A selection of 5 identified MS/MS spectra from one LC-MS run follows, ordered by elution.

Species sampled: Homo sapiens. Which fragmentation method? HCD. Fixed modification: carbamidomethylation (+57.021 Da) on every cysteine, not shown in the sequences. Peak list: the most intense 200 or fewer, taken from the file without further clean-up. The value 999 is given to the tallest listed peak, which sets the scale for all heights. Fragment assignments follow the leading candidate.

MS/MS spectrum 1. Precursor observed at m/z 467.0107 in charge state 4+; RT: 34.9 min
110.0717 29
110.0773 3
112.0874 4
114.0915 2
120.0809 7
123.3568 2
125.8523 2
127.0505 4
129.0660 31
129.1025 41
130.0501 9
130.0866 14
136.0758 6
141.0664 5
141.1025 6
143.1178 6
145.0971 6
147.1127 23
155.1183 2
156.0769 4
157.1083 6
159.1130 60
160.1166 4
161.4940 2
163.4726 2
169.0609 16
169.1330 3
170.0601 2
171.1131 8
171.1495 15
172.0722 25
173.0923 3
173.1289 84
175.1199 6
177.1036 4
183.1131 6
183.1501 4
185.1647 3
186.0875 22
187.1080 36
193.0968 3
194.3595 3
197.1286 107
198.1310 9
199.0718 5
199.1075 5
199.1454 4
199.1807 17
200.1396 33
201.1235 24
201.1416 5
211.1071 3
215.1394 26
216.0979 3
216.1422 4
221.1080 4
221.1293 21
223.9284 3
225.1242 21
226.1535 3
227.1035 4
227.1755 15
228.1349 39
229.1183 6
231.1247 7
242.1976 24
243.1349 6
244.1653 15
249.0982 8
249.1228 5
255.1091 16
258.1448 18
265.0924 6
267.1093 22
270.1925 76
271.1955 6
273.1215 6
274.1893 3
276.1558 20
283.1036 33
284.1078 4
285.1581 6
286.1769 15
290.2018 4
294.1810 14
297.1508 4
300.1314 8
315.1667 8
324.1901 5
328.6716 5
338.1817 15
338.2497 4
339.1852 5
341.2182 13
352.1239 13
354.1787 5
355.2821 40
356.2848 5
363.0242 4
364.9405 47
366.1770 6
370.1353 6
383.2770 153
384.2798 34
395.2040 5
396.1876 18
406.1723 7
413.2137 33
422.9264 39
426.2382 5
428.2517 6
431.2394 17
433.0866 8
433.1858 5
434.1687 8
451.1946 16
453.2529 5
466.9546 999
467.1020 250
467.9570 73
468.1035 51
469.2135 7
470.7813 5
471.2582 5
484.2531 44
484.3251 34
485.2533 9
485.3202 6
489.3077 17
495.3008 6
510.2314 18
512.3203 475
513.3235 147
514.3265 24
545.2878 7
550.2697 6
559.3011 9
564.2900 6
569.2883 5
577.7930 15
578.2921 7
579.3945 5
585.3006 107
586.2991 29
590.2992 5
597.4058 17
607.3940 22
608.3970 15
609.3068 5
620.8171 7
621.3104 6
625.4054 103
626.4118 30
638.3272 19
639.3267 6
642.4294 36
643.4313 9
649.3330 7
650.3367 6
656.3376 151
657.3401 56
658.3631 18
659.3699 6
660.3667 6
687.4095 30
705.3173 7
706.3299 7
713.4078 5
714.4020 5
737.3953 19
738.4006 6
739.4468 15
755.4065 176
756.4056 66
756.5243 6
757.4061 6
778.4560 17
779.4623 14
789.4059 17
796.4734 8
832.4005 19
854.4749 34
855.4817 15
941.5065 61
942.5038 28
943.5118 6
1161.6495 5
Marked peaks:
- immonium H, 110.0717
- immonium R-NH3, 112.0874
- y1-H2O, 129.1025
- y1-NH3, 130.0866
- internal VA-CO, 143.1178
- internal AT-CO, 145.0971
- y1, 147.1127
- internal SV-CO, 159.1130
- internal SV-CO iso1, 160.1166
- internal VA, 171.1131
- internal VV-CO, 171.1495
- internal NG, 172.0722
- internal AT, 173.0923
- internal GQ, 186.0875
- internal SV, 187.1080
- internal VV, 199.1454
- internal II-CO, 199.1807
- internal IN-CO, 200.1396
- internal IN-CO iso1, 201.1416
- internal IE-CO, 215.1394
- internal QS, 216.0979
- internal IE-CO iso1, 216.1422
- internal IE-H2O, 225.1242
- internal II, 227.1755
- internal IN, 228.1349
- a2, 242.1976
- internal IE, 243.1349
- internal HE-H2O, 249.0982
- internal GQS-H2O, 255.1091
- y2-H2O, 258.1448
- internal HE, 267.1093
- b2, 270.1925
- b2 iso1, 271.1955
- internal GQS, 273.1215
- y2, 276.1558
- internal ING, 285.1581
- internal SVV, 286.1769
- internal NGQ, 300.1314
- internal QSV, 315.1667
- y6++, 328.6716
- a3, 355.2821
- a3 iso1, 356.2848
- b3, 383.2770
- b3 iso1, 384.2798
- y3-H2O, 395.2040
- y3-NH3, 396.1876
- y3, 413.2137
- y9++, 471.2582
- y4, 484.2531
- a4, 484.3251
- y4 iso1, 485.2533
- b4, 512.3203
- b4 iso1, 513.3235
- b4 iso2, 514.3265
- y5, 585.3006
- y5 iso1, 586.2991
- a5, 597.4058
- b5-H2O, 607.3940
- b5-H2O iso1, 608.3970
- y12++, 620.8171
- b5, 625.4054
- b5 iso1, 626.4118
- y6-H2O, 638.3272
- y6-H2O iso1, 639.3267
- y6, 656.3376
- y6 iso1, 657.3401
- y7-H2O, 737.3953
- y7-H2O iso1, 738.4006
- b6, 739.4468
- y7, 755.4065
- y7 iso1, 756.4056
- y7 iso2, 757.4061
- b7-H2O, 778.4560
- b7-H2O iso1, 779.4623
- b7, 796.4734
- y8, 854.4749
- y8 iso1, 855.4817
- y9, 941.5065
- y9 iso1, 942.5038
- y9 iso2, 943.5118
Top hit: RIIEINGQSVVATAHEK
Confidence in the match: 0.99
Chemical formula: C80H137N25O26
Explained intensity: 53%
From protein: Amyloid-beta A4 precursor protein-binding family A member 2 (APBA2, Q99767)
Species: Homo sapiens

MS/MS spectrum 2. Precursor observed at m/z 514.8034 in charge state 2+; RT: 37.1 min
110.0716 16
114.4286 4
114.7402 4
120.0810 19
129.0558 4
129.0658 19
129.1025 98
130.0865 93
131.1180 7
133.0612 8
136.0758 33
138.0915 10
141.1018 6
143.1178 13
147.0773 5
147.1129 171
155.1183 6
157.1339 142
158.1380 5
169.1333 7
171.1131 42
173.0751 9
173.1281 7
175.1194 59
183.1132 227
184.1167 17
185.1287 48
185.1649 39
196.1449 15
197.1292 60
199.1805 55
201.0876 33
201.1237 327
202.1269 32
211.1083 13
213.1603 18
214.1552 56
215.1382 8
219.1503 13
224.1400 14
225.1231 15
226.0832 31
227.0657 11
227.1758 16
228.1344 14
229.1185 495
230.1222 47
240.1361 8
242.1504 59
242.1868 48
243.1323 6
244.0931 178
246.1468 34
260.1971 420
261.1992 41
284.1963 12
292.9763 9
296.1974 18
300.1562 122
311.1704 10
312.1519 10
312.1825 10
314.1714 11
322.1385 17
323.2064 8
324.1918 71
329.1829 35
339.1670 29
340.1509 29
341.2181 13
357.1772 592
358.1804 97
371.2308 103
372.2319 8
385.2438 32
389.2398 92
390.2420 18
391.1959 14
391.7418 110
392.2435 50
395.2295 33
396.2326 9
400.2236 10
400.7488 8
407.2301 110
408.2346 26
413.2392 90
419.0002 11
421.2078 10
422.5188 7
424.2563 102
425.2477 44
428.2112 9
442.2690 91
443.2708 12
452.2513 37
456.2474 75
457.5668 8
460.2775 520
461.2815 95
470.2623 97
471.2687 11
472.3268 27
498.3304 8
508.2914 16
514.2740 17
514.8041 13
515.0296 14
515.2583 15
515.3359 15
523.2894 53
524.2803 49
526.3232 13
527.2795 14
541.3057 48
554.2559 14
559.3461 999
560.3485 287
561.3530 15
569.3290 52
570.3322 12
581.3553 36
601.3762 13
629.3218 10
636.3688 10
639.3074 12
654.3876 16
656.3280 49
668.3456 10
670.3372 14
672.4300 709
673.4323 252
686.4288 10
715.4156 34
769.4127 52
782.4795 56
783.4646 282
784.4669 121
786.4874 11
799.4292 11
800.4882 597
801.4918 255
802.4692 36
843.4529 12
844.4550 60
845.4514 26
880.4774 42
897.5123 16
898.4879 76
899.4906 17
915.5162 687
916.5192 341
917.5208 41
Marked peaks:
- y1-H2O, 129.1025
- y1-NH3, 130.0865
- internal VA-CO, 143.1178
- y1, 147.1129
- internal VA, 171.1131
- internal IV-CO, 185.1649
- internal AE, 201.0876
- a2, 201.1237
- a2 iso1, 202.1269
- b2-H2O, 211.1083
- internal IV, 213.1603
- internal QI-CO, 214.1552
- internal EI-CO, 215.1382
- internal EI-H2O, 225.1231
- b2, 229.1185
- b2 iso1, 230.1222
- internal QI, 242.1504
- y2-H2O, 242.1868
- internal EI, 243.1323
- internal DQ, 244.0931
- y2, 260.1971
- y2 iso1, 261.1992
- internal IVA, 284.1963
- internal VAE, 300.1562
- internal AEI, 314.1714
- a3, 329.1829
- b3-H2O, 339.1670
- b3-NH3, 340.1509
- internal QIV, 341.2181
- b3, 357.1772
- b3 iso1, 358.1804
- y3-H2O, 371.2308
- y3-H2O iso1, 372.2319
- y3, 389.2398
- y3 iso1, 390.2420
- y7-H2O++, 391.7418
- y7-H2O++ iso1, 392.2435
- y7++, 400.7488
- internal IVAE, 413.2392
- y4-H2O, 442.2690
- y4-H2O iso1, 443.2708
- b4-H2O, 452.2513
- internal DQIV, 456.2474
- y4, 460.2775
- y4 iso1, 461.2815
- b4, 470.2623
- b4 iso1, 471.2687
- prec++, 514.8041
- y5, 559.3461
- y5 iso1, 560.3485
- y5 iso2, 561.3530
- b5, 569.3290
- b5 iso1, 570.3322
- y6, 672.4300
- y6 iso1, 673.4323
- b7, 769.4127
- y7-H2O, 782.4795
- y7-NH3, 783.4646
- y7-NH3 iso1, 784.4669
- y7, 800.4882
- y7 iso1, 801.4918
- y8-H2O, 897.5123
- y8-NH3, 898.4879
- y8-NH3 iso1, 899.4906
- y8, 915.5162
- y8 iso1, 916.5192
- y8 iso2, 917.5208
Top hit: IDQIVAEIK
Confidence in the match: 0.99
Chemical formula: C46H81N11O15
Explained intensity: 81%
From protein: Amyloid-beta A4 precursor protein-binding family A member 2 (APBA2, Q99767)
Species: Homo sapiens

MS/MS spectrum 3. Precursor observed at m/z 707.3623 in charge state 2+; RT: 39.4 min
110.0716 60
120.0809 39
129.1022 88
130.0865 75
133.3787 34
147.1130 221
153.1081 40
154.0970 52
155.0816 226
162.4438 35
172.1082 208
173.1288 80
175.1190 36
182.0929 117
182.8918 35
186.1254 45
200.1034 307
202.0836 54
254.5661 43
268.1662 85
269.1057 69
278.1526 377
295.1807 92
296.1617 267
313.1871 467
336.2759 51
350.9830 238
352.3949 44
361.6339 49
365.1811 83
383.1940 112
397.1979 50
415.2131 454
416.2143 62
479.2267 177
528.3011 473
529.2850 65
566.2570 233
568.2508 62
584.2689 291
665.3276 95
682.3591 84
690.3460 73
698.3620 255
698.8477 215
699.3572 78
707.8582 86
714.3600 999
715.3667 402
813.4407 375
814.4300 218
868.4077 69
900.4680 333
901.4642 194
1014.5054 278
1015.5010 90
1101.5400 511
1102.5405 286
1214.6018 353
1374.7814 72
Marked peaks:
- immonium H, 110.0716
- y1-H2O, 129.1022
- y1-NH3, 130.0865
- y1, 147.1130
- a2, 172.1082
- b2-H2O, 182.0929
- b2, 200.1034
- internal SN, 202.0836
- internal HM, 269.1057
- y2, 278.1526
- b3-H2O, 295.1807
- b3-NH3, 296.1617
- b3, 313.1871
- b4-NH3, 383.1940
- y3, 415.2131
- y3 iso1, 416.2143
- y4, 528.3011
- b6-NH3, 584.2689
- b7-H2O, 682.3591
- prec-H2O++, 698.3620
- prec-NH3++, 698.8477
- y6, 714.3600
- y6 iso1, 715.3667
- y7, 813.4407
- b9-H2O, 868.4077
- y8, 900.4680
- y8 iso1, 901.4642
- y9, 1014.5054
- y9 iso1, 1015.5010
- y10, 1101.5400
- y10 iso1, 1102.5405
Top hit: QALSNSVGEIHMK
Confidence in the match: 0.99
Chemical formula: C59H100N18O20S
Explained intensity: 74%
From protein: Amyloid-beta A4 precursor protein-binding family A member 2 (APBA2, Q99767)
Species: Homo sapiens

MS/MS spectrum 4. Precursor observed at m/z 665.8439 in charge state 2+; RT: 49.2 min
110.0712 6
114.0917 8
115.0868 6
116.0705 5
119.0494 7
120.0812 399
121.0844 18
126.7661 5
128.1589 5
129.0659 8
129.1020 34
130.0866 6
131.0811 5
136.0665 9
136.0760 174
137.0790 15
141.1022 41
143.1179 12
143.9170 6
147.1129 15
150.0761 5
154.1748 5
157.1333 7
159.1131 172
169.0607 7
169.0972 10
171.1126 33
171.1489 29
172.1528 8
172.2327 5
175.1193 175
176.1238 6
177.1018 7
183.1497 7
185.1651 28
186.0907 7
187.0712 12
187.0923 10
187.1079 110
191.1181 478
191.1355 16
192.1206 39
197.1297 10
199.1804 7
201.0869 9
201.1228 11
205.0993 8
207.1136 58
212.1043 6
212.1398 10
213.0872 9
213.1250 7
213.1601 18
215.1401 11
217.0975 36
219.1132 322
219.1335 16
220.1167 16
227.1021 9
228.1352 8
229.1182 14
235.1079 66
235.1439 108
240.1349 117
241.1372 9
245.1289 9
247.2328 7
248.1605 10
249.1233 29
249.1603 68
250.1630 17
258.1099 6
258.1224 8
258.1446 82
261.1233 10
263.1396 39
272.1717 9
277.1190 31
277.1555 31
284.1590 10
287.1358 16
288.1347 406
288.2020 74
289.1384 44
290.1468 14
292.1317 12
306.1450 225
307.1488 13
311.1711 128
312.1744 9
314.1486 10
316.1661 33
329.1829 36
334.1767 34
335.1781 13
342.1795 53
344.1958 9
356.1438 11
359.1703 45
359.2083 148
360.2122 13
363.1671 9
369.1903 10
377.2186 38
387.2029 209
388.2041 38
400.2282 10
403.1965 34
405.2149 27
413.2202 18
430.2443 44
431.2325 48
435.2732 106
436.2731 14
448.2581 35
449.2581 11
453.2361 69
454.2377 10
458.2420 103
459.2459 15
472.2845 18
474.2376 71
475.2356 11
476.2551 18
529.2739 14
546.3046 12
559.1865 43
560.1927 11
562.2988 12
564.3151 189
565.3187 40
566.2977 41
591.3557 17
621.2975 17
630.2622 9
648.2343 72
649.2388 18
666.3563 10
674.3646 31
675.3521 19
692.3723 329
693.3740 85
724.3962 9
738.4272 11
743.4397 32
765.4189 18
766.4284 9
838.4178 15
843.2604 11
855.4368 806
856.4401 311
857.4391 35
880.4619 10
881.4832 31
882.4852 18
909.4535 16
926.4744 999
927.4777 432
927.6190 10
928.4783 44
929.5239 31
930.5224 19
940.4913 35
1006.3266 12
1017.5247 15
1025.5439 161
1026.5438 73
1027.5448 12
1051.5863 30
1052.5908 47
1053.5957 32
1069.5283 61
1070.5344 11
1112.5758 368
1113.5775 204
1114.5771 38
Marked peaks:
- immonium F, 120.0812
- immonium F iso1, 121.0844
- immonium Y, 136.0760
- immonium Y iso1, 137.0790
- internal VA-CO, 143.1179
- internal SV-CO, 159.1131
- internal SV-H2O, 169.0972
- internal VA, 171.1126
- y1, 175.1193
- y1 iso1, 176.1238
- internal SV, 187.1079
- a2, 191.1181
- a2 iso1, 192.1206
- internal FS-CO, 207.1136
- internal FS-H2O, 217.0975
- b2, 219.1132
- b2 iso1, 220.1167
- internal FS, 235.1079
- internal SVA-H2O, 240.1349
- internal SVA-H2O iso1, 241.1372
- internal EF-CO, 249.1233
- internal QE, 258.1099
- internal SVA, 258.1446
- internal EF, 277.1190
- b3-H2O, 288.1347
- y2, 288.2020
- b3-H2O iso1, 289.1384
- internal YQ, 292.1317
- b3, 306.1450
- b3 iso1, 307.1488
- internal FSV-H2O, 316.1661
- internal FSV, 334.1767
- internal FSV iso1, 335.1781
- internal AYQ, 363.1671
- a4, 377.2186
- b4-H2O, 387.2029
- b4-H2O iso1, 388.2041
- b4, 405.2149
- y3, 435.2732
- y3 iso1, 436.2731
- a5, 448.2581
- a5 iso1, 449.2581
- b5-H2O, 458.2420
- b5-H2O iso1, 459.2459
- b5, 476.2551
- y4-H2O, 546.3046
- y4, 564.3151
- y4 iso1, 565.3187
- y5-H2O, 674.3646
- y5-NH3, 675.3521
- y5, 692.3723
- y5 iso1, 693.3740
- y6-NH3, 838.4178
- y6, 855.4368
- y6 iso1, 856.4401
- y6 iso2, 857.4391
- y7-NH3, 909.4535
- y7, 926.4744
- y7 iso1, 927.4777
- y7 iso2, 928.4783
- y8, 1025.5439
- y8 iso1, 1026.5438
- y8 iso2, 1027.5448
- y9, 1112.5758
- y9 iso1, 1113.5775
- y9 iso2, 1114.5771
Top hit: AFSVAYQEFLR
Confidence in the match: 0.99
Chemical formula: C63H91N15O17
Explained intensity: 78%

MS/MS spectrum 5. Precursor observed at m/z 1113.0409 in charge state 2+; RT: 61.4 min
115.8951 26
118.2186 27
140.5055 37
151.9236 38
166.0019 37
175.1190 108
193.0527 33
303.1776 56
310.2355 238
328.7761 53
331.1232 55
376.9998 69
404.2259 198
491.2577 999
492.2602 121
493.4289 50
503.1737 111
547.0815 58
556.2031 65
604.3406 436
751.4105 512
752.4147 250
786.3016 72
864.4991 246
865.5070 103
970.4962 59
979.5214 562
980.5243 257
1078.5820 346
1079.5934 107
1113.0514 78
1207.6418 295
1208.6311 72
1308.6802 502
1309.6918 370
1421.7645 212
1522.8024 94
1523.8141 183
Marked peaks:
- y1, 175.1190
- y2, 303.1776
- b3, 331.1232
- y3, 404.2259
- y4, 491.2577
- y4 iso1, 492.2602
- b5, 503.1737
- b6-H2O, 556.2031
- y5, 604.3406
- y6, 751.4105
- y6 iso1, 752.4147
- y7, 864.4991
- y7 iso1, 865.5070
- y8, 979.5214
- y8 iso1, 980.5243
- y9, 1078.5820
- y9 iso1, 1079.5934
- y10, 1207.6418
- y11, 1308.6802
- y11 iso1, 1309.6918
- y12, 1421.7645
- y13, 1522.8024
- y13 iso1, 1523.8141
Top hit: NSEGDAQTLTEVDLFISTQR selected as M+1
Confidence in the match: 0.90
Chemical formula: C93H150N26O37
Explained intensity: 87%
From protein: Amyloid-beta A4 precursor protein-binding family A member 2 (APBA2, Q99767)
Species: Homo sapiens